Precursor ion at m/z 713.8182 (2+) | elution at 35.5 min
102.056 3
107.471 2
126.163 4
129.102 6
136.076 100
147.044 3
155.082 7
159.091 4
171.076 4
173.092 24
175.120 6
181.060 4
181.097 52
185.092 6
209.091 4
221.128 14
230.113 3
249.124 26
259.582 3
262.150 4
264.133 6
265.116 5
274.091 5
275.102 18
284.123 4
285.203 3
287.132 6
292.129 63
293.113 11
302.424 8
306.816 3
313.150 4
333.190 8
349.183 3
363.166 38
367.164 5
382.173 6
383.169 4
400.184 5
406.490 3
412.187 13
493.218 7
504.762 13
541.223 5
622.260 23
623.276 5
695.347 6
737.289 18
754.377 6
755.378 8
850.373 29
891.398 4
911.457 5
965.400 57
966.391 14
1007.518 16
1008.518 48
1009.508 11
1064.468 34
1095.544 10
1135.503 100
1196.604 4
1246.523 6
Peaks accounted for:
175.120	y1
262.150	y2
333.190	y3
493.218	y4
622.260	y5
737.289	y6
850.373	y7
965.400	y8
1064.468	y9
1135.503	y10
292.129	b2
363.166	b3
623.276	y11-H2O 2+
275.102	b2-NH3
264.133	a2
102.056	imm(E)
136.076	imm(Y)
Assignment: YQAVDLDEC[+57.0215]ASR (99%)
Elemental formula: C58H91N17O23S
Theoretical neutral mass: 1425.6194 Da
Precursor mass error: +1.7 ppm
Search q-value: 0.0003
Protein: Complement C1r subcomponent (C1R, P00736)
Protein positions: 138-149
Neutral mass: 1425.622 Da
Cleavage: one end was not made by the enzyme
Order not fixed by the main ion series: Y1-Q2

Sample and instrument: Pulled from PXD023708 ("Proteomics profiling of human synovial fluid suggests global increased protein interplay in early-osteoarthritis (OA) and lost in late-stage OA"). Source species: Homo sapiens. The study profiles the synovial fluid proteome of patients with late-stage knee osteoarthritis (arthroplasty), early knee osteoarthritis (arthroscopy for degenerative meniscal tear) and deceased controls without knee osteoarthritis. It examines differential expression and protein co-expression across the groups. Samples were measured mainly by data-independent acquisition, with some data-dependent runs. The sample: material: synovial fluid; clinical group: knee osteoarthritis. Digestion was done with trypsin. Peptides were fragmented with HCD and the spectra were recorded on Q Exactive HF-X.